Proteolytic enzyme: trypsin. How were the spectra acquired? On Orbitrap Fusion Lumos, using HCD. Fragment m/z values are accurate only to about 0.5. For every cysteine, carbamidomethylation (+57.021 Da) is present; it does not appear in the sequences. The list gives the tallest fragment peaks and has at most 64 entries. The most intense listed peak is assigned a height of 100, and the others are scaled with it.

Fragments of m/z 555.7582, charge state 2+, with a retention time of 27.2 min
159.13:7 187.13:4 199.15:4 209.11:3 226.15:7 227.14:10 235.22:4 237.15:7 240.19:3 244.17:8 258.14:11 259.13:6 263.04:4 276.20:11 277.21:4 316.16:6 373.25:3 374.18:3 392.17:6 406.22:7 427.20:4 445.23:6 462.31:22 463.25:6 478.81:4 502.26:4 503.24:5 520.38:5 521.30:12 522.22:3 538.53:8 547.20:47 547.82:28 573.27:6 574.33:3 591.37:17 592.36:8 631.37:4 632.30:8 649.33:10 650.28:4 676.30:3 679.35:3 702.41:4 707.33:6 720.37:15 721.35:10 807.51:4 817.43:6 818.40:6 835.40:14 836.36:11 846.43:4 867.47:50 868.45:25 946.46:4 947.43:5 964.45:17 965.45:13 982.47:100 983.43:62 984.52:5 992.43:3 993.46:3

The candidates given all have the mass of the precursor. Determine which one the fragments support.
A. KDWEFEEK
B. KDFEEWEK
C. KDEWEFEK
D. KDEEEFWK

B - KDFEEWEK.

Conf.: 0.99
Ions assigned: imm. W 159.13; b2-H2O 226.15; b2-NH3 227.14; b2 244.17; y2-H2O 258.14; y2 276.20; b3-H2O 373.25; b3-NH3 374.18; y3-NH3 445.23; y3 462.31; y3 iso1 463.25; b4-H2O 502.26; b4-NH3 503.24; b4 520.38; precursor-H2O 2+ 547.20; y4-H2O 573.27; y4 591.37; y4 iso1 592.36; b5-H2O 631.37; b5-NH3 632.30; b5 649.33; b5 iso1 650.28; y5-H2O 702.41; y5 720.37; b6-H2O 817.43; b6-NH3 818.40; b6 835.40; y6 867.47; y6 iso1 868.45; b7-H2O 946.46; b7-NH3 947.43; b7 964.45; y7 982.47; y7 iso1 983.43